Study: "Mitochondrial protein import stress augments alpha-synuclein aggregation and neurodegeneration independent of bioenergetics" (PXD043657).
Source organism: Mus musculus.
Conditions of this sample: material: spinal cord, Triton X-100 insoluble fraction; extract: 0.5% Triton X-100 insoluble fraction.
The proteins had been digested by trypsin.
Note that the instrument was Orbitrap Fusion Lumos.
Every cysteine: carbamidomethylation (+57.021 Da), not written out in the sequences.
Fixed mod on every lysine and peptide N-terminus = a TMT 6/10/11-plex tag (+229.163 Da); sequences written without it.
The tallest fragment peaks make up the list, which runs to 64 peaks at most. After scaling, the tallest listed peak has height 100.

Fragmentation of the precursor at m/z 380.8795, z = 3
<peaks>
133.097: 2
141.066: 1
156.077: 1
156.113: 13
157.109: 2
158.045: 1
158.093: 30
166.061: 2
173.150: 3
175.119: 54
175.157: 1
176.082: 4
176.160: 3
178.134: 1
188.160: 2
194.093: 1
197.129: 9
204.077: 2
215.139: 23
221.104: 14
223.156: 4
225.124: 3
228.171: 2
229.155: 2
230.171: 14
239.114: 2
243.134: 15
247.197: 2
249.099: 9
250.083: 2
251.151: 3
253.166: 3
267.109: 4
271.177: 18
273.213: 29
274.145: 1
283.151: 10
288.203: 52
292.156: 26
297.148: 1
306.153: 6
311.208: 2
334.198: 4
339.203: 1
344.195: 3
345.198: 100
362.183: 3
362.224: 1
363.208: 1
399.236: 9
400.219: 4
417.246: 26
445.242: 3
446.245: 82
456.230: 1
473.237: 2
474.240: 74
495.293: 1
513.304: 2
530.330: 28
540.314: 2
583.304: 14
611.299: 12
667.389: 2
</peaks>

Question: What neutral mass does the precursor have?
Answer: It is 1139.617 Da, since (m/z − 1.00728) × 3 gives that value.

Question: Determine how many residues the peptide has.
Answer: Number of residues: 7.

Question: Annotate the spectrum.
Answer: 175.119 [y1]; 288.203 [y2]; 417.246 [y3]; 530.330 [y4]; 667.389 [y5]; 334.198 [y5²⁺]; 345.198 [b1]; 474.240 [b2]; 611.299 [b3]; 306.153 [b3²⁺]; 157.109 [y1-H2O]; 158.093 [y1-NH3]; 271.177 [y2-NH3]; 399.236 [y3-H2O]; 400.219 [y3-NH3]; 513.304 [y4-NH3]; 456.230 [b2-H2O]; 297.148 [b3-H2O²⁺]; 446.245 [a2]; 583.304 [a3]; 215.139 [LE-CO internal]; 223.156 [HL-CO internal]; 225.124 [LE-H2O internal]; 239.114 [EH-CO internal]; 243.134 [LE internal]; 249.099 [EH-H2O internal]; 251.151 [HL internal]; 267.109 [EH internal]; 230.171 [intact tag]

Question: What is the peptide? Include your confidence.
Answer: DEHLELR - 0.99

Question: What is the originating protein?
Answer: Microtubule-associated protein 1A (Map1a, Q9QYR6), residues 1463 to 1469.

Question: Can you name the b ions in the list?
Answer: b1, b2 and b3.